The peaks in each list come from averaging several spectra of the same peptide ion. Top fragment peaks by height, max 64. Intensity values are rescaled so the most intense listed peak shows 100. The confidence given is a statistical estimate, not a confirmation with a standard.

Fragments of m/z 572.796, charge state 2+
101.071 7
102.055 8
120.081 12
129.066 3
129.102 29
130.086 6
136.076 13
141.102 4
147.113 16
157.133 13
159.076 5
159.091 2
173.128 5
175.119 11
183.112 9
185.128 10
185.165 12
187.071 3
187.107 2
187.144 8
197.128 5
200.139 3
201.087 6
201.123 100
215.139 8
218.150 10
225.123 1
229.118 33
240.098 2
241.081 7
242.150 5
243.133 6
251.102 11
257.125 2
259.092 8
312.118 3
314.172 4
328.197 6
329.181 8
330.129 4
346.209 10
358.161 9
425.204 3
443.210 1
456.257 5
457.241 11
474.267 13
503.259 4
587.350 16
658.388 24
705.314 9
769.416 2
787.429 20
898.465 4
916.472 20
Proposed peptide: DLEEALQQAK [almost certain]
Intensity explained: 78% | Protein's organism: Homo sapiens | Residues whose order the peaks leave open: D1-L2
Peak assignments: 201.123 a2, 229.118 b2, 129.102 y1-H2O, 658.388 y6, 787.429 y7, 916.472 y8, 587.350 y5, 147.113 y1, 157.133 int AL-CO, 474.267 y4, 457.241 y4-NH3, 218.150 y2, 185.128 int AL, 346.209 y3, 358.161 b3, 102.055 Imm-E, 215.139 int LE-CO, 329.181 y3-NH3, 259.092 int EE, 101.071 Imm-Q, 241.081 int EE-H2O, 243.133 int LE, 201.087 int EA, 328.197 y3-H2O, 130.086 y1-NH3, 456.257 y4-H2O, 242.150 int LQ, 898.465 y8-H2O, 314.172 int EAL, 330.129 int EEA, 200.139 y2-H2O, 312.118 int EEA-H2O, 769.416 y7-H2O, 257.125 int QQ, 443.210 int LEEA, 225.123 int LE-H2O

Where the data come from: The sample was taken from Homo sapiens. Peptide fragmentation: HCD.